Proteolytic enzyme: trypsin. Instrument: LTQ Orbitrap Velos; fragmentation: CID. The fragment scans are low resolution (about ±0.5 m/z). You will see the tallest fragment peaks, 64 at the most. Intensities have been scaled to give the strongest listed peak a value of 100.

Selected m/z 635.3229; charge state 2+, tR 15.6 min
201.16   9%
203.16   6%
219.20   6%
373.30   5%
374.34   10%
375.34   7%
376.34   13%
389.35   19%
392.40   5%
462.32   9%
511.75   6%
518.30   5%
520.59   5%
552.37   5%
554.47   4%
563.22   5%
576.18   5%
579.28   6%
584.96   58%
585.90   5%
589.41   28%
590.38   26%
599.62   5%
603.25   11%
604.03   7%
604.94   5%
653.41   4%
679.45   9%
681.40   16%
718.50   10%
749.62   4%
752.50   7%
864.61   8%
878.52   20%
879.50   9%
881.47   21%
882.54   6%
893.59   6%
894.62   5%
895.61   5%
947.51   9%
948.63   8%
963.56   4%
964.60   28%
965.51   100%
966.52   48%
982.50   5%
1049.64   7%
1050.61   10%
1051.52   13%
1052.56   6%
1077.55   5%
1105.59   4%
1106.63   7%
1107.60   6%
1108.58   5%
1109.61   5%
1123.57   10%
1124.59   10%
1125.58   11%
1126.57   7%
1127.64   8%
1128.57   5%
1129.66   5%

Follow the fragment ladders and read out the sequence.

The precursor ion at m/z 635.3229 carries charge 2+, so its neutral mass is 1268.631 Da.

y series | from C-terminus | start H2O + H+ (19.018):
y(n) 389.35: +370.33 = an unassigned stretch
y(n) 518.30: +128.95 = E
y(n) 589.41: +71.11 = A
y(n) 718.50: +129.09 = E
y(n) 878.52: +160.02 = C(+57.02)
MH+ minus the last y ion: 391.12 = S with the terminal +304.21

b ions: N-terminus first, starting mass one proton (1.007):
b1 392.40: +391.39 = S with the terminal +304.21
b2 552.37: +159.97 = C(+57.02)
b3 681.40: +129.03 = E
b4 752.50: +71.10 = A
b5 881.47: +128.97 = E
b6 982.50: +101.03 = T
Last b -> MH+ - H2O (whole peptide): 269.13 = a gap consistent with L/I + R

What the steps support is (itraq8)-SC(cam)EAET(269.13 Da); they leave the rest open.

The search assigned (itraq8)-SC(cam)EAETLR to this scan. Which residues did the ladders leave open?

The gap of 269.13 is LR, calculated 269.185.
Whole peptide: calculated 1268.634 Da, measured 1268.631.

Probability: 99%
Assigned peaks:
- 389.35: y3
- 392.40: b1
- 518.30: y4
- 552.37: b2
- 589.41: y5
- 653.41: a3
- 681.40: b3
- 718.50: y6
- 752.50: b4
- 878.52: y7
- 879.50: y7 isotope
- 881.47: b5
- 882.54: b5 isotope
- 964.60: b6-18
- 965.51: b6-17
- 966.52: b6-17 isotope
- 982.50: b6
- 1077.55: b7-18